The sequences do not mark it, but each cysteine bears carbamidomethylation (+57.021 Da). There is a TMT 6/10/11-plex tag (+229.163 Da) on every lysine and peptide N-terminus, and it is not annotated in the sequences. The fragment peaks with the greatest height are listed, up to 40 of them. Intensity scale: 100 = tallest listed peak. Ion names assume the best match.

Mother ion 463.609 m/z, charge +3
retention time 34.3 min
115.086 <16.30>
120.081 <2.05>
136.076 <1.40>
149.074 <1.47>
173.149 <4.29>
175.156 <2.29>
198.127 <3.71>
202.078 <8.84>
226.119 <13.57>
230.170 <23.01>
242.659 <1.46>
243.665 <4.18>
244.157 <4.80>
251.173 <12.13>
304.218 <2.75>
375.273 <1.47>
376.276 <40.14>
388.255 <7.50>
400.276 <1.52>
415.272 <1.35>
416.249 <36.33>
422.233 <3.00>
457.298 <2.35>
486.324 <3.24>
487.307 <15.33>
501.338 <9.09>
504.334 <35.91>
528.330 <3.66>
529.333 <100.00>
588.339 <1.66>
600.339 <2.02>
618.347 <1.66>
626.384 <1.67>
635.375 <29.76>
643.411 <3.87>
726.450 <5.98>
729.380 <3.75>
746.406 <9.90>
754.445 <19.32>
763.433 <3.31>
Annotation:
376.28 y1 +K
504.33 y2 +Q
635.38 y3 +M
763.43 y4 +Q
416.25 b1 +W
529.33 b2 +L
626.38 b3 +P
754.45 b4 +Q
486.32 y2-18
487.31 y2-17
244.16 y2-17^2
618.35 y3-17
746.41 y4-17
422.23 y5-17^2
388.26 a1
501.34 a2
726.45 a4
226.12 internal-PQ
230.17 whole tag
Candidates:
  WLPQMQK (prob. 0.99)
Modifications: only the fixed ones; Elemental formula: C59[13C]8H107N13[15N]2O14S; Matched intensity: 81%

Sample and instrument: The sample was prepared from Chryseobacterium sp. P567. Experimental condition: strain: WX1; material: cells; time: 24 h; medium: doxycycline degradation medium. The protein sample was treated with trypsin for digestion. How were the spectra acquired? On Orbitrap Exploris 480, using HCD.